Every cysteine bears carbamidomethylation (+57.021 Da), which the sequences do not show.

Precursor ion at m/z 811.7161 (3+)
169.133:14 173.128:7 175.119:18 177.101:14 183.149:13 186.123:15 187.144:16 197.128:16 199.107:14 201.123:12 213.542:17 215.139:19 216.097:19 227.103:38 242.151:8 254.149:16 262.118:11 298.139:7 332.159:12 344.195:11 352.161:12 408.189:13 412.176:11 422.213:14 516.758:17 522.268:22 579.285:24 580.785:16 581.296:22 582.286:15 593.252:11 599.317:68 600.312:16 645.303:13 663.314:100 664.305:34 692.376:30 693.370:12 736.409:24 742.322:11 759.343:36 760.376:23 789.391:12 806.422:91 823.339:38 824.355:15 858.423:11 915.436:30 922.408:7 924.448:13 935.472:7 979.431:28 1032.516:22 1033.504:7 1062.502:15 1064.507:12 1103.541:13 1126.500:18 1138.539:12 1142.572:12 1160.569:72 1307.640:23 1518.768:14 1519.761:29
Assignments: y3 (408.19), y6 (663.31), y6++ (332.16), y7 (823.34), y7++ (412.18), y8 (922.41), y9 (979.43), y10 (1126.50), b5 (522.27), b6 (579.29), b7 (692.38), b8 (806.42), b10 (1032.52), b10++ (516.76), b11 (1103.54), b12 (1160.57), b12++ (580.79), b13 (1307.64), y3-CH4SO (344.20), y6-CH4SO (599.32), y6-H2O (645.30), y7-CH4SO (759.34), y9-CH4SO (915.44), y10-CH4SO (1062.50), b8-NH3 (789.39), b12-H2O (1142.57), internal PE-CO (199.11), internal TN (216.10), internal PE (227.10), internal PEA (298.14), internal HGIN (422.21)
Suggested sequence: DGVLHGINPEAGFFGVCPGTNM[+15.9949]K, 99%
PTMs: oxidation on M22 | Theoretical neutral mass: 2432.1253 Da | Precursor error: +0.5 ppm | Matched intensity: 63% | Cleavages seen: 13 of 22 | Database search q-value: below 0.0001 | Measured neutral mass: 2432.126 Da | Order not shown by the fragments: D1-H5, P9-E10, P18-T20, N21-K23

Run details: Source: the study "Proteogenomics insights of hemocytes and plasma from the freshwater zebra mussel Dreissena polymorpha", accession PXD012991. The sample derives from Dreissena polymorpha. Peptides were produced with trypsin as the protease. Instrument | Q Exactive.